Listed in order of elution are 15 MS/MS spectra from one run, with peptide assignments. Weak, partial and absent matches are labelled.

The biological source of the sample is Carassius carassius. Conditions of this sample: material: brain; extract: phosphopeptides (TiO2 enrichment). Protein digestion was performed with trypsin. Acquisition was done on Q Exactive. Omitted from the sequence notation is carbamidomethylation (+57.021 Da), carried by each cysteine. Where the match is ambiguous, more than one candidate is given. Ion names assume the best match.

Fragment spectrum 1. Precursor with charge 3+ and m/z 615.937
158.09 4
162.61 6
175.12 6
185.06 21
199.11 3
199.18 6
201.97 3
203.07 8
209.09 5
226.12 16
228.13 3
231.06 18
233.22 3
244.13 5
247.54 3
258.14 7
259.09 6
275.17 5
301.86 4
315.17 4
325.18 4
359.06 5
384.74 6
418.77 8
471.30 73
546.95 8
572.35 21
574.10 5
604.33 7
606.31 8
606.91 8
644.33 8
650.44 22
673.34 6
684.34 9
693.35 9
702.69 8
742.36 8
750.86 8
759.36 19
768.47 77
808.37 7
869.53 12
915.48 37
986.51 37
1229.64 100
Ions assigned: none made
Hits: no reliable match

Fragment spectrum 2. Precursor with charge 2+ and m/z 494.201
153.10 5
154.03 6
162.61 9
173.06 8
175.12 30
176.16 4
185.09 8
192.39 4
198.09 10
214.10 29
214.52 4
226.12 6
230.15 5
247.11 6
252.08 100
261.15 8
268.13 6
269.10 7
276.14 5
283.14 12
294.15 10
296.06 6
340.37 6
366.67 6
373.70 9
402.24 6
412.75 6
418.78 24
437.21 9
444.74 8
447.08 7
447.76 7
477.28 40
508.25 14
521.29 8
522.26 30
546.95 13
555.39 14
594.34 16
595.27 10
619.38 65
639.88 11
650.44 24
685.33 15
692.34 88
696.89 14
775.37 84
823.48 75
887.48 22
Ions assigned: y1 at 175.12, y3 at 437.21, y4 at 508.25, y5 at 595.27, y6 at 692.34, b3 at 296.06, y7-H3PO4 at 775.37, b3-H3PO4 at 198.09
Hits:
1. GGT(ph)PSAFDR - 0.90
Mods: phosphorylation on T3 | Molecular formula: C38H59N12O17P | Theoretical neutral mass: 986.3859 Da

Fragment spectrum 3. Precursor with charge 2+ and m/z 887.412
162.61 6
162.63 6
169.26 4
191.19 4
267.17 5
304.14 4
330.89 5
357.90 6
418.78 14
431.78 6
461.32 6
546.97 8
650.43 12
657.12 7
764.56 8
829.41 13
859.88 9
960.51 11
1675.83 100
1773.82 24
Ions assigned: none made
Hits: none found

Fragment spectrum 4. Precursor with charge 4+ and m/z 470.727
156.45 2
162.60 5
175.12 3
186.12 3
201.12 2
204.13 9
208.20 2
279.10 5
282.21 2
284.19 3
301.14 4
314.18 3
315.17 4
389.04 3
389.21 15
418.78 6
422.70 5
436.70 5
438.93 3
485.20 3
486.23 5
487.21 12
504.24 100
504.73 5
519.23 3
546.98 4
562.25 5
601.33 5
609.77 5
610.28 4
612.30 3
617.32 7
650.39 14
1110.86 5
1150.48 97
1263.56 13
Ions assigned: y2 at 204.13, y4 at 389.21, y5 at 504.24, y6 at 617.32, b2 at 279.10, b7²⁺ at 436.70, b9 at 1150.48, b10 at 1263.56, y2-H2O at 186.12, y3-H2O at 314.18, y3-NH3 at 315.17, y5-H2O at 486.23, y5-NH3 at 487.21
Hits:
1. YDDHKNVYDILDGQGK - 0.90
Mods: none | Molecular formula: C82H122N22O29 | Theoretical neutral mass: 1878.8748 Da

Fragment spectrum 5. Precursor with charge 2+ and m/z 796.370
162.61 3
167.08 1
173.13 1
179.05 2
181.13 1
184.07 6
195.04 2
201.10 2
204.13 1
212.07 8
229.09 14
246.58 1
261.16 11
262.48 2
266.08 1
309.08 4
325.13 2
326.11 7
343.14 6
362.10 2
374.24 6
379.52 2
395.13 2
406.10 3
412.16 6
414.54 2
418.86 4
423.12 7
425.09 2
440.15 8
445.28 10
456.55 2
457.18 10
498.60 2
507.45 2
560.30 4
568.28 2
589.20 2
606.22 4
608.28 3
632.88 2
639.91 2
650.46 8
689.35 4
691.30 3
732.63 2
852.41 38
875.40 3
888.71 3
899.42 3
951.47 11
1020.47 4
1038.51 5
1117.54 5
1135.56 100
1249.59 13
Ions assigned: none made
Hits: none found

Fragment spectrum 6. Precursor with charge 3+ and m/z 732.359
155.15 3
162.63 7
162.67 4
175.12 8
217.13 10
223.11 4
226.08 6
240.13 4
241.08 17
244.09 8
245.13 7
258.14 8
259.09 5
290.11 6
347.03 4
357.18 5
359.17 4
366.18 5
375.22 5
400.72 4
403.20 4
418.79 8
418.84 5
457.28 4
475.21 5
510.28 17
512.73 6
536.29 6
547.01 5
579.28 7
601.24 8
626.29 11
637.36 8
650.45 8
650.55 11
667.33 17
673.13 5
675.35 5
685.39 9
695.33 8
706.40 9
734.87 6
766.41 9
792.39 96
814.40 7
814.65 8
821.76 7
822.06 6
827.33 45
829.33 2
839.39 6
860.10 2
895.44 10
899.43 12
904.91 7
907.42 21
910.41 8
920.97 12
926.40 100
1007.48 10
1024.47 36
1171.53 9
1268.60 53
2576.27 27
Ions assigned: y3 at 375.22, y5 at 637.36, y6 at 766.41, y7 at 895.44, y8 at 1024.47, b4 at 457.28, b6 at 685.39, y2-H2O at 258.14
Hits:
1. KKAEEVVEEEEEEYVVEK - 0.90
Mods: none | Molecular formula: C95H151N21O38 | Theoretical neutral mass: 2194.0529 Da
Another precursor seems to contribute: NEYHGPEVPFNNETQYQK [z=3] - b2 at 244.09, b5 at 601.24, b7 at 827.33, b8 at 926.40, y10 at 1268.60

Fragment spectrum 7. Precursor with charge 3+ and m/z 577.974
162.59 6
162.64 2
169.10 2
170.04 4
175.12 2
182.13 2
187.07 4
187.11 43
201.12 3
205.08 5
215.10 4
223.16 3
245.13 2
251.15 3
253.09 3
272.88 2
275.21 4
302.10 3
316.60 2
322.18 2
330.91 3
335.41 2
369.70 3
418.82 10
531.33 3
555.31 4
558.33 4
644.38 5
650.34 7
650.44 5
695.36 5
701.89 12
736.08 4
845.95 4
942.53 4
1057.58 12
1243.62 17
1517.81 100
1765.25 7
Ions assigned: y2 at 275.21, y9²⁺ at 558.33, y11²⁺ at 644.38, y12²⁺ at 701.89, y13 at 1517.81, b2 at 215.10, a2 at 187.11, internal-DA at 187.07, internal-LS at 201.12, internal-DDA at 302.10
Hits:
1. DVDDATLSRLELEKK - 0.70

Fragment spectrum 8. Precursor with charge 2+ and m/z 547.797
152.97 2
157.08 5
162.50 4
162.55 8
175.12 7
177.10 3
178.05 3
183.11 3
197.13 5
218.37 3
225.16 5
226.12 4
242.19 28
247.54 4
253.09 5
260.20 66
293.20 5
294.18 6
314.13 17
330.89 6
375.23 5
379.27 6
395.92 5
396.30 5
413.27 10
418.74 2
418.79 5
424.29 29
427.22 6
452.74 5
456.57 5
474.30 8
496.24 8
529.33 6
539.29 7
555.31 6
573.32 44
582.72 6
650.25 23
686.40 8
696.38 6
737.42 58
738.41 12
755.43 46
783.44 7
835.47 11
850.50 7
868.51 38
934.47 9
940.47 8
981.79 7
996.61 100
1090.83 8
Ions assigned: y2 at 260.20, y3 at 375.23, y5 at 573.32, y6 at 686.40, b2 at 242.19, y5-H2O at 555.31, y7-H3PO4 at 755.43, y8-H3PO4 at 868.51, b2-NH3 at 225.16, b4-H3PO4 at 424.29, b7-H3PO4 at 737.42, b8-H3PO4 at 850.50, prec-NH3²⁺ at 539.29, internal-PTD at 314.13, internal-LPTD at 427.22
Hits:
1. KLS(ph)LPTDLK - 0.98
Mods: phosphorylation on S3 | Molecular formula: C46H84N11O17P | Theoretical neutral mass: 1093.5784 Da

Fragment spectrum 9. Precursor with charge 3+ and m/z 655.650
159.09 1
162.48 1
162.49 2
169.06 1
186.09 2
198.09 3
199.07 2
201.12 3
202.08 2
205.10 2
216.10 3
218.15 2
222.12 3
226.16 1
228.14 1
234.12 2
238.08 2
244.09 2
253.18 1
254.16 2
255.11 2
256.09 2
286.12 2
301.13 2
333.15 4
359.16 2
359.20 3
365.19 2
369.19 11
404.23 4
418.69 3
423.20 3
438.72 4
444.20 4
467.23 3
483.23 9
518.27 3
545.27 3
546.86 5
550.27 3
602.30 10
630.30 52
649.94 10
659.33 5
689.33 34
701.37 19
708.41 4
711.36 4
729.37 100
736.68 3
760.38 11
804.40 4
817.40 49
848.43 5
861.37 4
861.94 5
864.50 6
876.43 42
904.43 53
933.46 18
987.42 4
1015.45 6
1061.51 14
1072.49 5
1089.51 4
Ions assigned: none made
Hits: no reliable match

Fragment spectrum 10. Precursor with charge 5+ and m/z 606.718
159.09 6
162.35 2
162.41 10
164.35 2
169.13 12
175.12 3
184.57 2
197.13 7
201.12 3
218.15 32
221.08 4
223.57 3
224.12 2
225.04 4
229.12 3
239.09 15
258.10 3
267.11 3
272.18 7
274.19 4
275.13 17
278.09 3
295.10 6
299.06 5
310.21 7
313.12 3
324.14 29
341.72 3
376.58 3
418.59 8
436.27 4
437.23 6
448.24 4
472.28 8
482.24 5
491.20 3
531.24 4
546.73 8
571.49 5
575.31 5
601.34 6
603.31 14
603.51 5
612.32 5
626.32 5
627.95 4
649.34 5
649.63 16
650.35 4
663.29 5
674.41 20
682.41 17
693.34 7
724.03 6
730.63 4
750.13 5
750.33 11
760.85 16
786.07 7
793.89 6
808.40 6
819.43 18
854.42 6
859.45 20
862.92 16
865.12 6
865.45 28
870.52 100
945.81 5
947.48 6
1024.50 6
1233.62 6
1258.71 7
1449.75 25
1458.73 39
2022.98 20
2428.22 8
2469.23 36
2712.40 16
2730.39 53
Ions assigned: none made
Hits: no reliable match

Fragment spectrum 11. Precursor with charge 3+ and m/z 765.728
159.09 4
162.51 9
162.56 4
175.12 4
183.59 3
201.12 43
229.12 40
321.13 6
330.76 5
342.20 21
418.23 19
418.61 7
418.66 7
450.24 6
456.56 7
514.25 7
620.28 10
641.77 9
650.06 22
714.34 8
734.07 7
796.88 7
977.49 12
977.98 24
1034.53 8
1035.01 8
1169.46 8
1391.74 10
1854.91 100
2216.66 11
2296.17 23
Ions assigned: y4 at 418.23, y13²⁺ at 714.34, y17 at 1854.91, y18²⁺ at 977.49, b2 at 229.12, b3 at 342.20, a2 at 201.12
Hits:
1. DLLVSINIKDFDSDSSKPSSK - 0.90
Mods: none | Molecular formula: C99H163N25O37 | Theoretical neutral mass: 2294.1642 Da

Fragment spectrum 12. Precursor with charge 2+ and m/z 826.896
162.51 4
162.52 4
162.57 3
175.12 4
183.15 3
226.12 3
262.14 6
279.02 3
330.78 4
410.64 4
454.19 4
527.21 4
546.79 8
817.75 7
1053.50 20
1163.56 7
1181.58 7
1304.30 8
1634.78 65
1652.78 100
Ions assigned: none made
Hits: unassigned

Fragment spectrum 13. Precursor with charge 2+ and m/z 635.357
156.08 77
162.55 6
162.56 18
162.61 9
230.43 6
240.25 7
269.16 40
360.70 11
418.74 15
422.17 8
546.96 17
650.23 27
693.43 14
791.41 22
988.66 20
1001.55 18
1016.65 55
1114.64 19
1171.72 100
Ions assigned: y6 at 693.43
Hits:
1. KSHSHAFKISK - 0.60

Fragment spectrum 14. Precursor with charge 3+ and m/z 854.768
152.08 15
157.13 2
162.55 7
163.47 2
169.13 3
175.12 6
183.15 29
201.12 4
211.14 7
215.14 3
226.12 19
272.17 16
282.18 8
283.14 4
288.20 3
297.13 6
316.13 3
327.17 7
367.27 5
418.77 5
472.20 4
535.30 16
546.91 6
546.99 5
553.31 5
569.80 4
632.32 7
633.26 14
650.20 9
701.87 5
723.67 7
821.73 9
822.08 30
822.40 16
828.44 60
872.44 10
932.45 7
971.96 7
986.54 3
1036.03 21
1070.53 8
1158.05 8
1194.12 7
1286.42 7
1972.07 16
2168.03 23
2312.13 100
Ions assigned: none made
Hits: not identified

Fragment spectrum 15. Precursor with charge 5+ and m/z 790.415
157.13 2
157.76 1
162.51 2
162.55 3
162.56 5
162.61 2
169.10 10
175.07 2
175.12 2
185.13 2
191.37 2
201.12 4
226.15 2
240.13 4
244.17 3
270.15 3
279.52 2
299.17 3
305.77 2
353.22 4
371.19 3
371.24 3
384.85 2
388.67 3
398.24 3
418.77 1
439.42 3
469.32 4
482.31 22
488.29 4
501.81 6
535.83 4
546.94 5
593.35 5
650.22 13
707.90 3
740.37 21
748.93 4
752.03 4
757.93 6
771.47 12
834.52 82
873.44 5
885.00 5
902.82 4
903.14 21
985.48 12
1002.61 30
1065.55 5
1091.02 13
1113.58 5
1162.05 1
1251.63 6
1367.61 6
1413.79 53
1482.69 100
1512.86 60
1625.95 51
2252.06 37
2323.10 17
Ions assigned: none made
Hits: none found